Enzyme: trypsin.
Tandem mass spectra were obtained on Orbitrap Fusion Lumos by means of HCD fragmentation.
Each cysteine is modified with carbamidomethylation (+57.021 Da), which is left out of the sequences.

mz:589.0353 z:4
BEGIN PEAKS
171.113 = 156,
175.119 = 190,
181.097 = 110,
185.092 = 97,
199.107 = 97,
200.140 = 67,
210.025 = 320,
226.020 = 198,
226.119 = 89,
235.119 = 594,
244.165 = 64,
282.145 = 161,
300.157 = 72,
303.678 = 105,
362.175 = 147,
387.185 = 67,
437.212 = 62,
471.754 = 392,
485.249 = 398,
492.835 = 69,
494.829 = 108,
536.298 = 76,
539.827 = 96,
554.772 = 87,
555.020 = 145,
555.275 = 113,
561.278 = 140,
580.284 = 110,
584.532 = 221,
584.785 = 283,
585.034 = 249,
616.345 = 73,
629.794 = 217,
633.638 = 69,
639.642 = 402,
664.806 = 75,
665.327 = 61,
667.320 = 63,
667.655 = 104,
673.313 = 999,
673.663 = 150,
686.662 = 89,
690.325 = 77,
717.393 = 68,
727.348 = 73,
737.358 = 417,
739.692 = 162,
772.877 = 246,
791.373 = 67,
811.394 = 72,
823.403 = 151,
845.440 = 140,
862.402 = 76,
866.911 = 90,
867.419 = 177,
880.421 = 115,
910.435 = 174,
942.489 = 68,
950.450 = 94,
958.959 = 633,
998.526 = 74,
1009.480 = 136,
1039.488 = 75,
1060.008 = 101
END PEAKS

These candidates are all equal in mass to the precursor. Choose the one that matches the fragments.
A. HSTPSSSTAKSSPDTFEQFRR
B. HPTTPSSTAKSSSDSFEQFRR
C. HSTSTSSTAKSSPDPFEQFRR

The answer is B, HPTTPSSTAKSSSDSFEQFRR. b and y ions with a match: 2 for A, 18 for B and 2 for C.

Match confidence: 0.99
Assigned peaks: y11^2 at 673.31, y17^2 at 958.96, b2 at 235.12, y12^2 at 737.36, y17^3 at 639.64, y7^2 at 485.25, prec-NH3^4 at 584.79, prec-NH3^4 iso1 at 585.03, y13^2 at 772.88, prec-H2O^4 at 584.53, y10^2 at 629.79, y1 at 175.12, y15^2 iso1 at 867.42, y16^2 at 910.44, int. PTT-H2O at 282.15, int. PT-CO at 171.11, y14^2 at 823.40, y8^3 at 362.18, y20^4 iso1 at 555.02, int. EQFR at 561.28, y18^2 at 1009.48, b9 at 880.42, y20^4 iso2 at 555.28, int. PT-H2O at 181.10, y4^2 at 303.68, y19^2 at 1060.01, int. PS at 185.09, int. PT at 199.11, y17-NH3^2 at 950.45, y15^2 at 866.91, y20^4 at 554.77, b7-H2O at 690.33, b9-H2O at 862.40, int. PTT at 300.16, b8-H2O at 791.37, int. AK at 200.14, int. TTPS at 387.19, b4 at 437.21